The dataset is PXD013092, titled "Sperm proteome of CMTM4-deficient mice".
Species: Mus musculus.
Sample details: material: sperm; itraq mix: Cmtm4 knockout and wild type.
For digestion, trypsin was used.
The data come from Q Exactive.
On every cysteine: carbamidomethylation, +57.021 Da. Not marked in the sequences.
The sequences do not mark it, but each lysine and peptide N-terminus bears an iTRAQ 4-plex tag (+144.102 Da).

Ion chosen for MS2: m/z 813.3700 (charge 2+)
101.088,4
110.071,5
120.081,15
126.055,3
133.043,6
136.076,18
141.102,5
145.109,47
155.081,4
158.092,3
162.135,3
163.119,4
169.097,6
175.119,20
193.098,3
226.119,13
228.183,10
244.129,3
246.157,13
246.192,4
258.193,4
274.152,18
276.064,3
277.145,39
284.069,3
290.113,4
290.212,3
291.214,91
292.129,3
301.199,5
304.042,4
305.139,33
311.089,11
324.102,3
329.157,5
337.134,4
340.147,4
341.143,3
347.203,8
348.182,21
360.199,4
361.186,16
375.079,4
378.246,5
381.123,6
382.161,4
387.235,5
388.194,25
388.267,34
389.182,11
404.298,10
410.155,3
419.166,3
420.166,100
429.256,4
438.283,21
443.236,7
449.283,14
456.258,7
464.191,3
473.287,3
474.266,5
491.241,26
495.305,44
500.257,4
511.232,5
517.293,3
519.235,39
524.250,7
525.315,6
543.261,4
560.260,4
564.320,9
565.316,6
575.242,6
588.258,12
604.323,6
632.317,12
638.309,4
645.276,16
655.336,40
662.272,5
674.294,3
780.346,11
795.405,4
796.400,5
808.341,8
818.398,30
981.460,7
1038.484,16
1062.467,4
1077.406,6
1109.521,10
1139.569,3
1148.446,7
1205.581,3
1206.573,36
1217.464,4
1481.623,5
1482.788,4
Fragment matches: 291.214 = y1, 438.283 = y2, 495.305 = y3, 655.336 = y4, 818.398 = y5, 981.460 = y6, 1038.484 = y7, 1109.521 = y8, 1206.573 = y9, 305.139 = b1, 420.166 = b2, 588.258 = b4, 645.276 = b5, 808.341 = b6, 638.309 = y4-NH3, 511.232 = y7-NH3²⁺, 277.145 = a1, 560.260 = a4, 780.346 = a6, 141.102 = internal PA-CO, 169.097 = internal PA, 226.119 = internal PAG, 292.129 = internal AGY, 324.102 = internal YC, 341.143 = internal DPAG, 381.123 = internal YCG, 389.182 = internal PAGY, 120.081 = Imm-F, 133.043 = Imm-C(cam), 136.076 = Imm-Y, 145.109 = cleaved tag
Match: CDPAGYYCGFK
ID confidence: very strong, 99%
Other candidates: none
Mods: only the fixed ones
Formula: C67[13C]6H104N16[15N]2O20S2
Calculated mass: 1624.7258 Da
Mass error: -0.2 ppm
From protein: Proteasome subunit alpha type-6 (Psma6, Q9QUM9)
Species: Mus musculus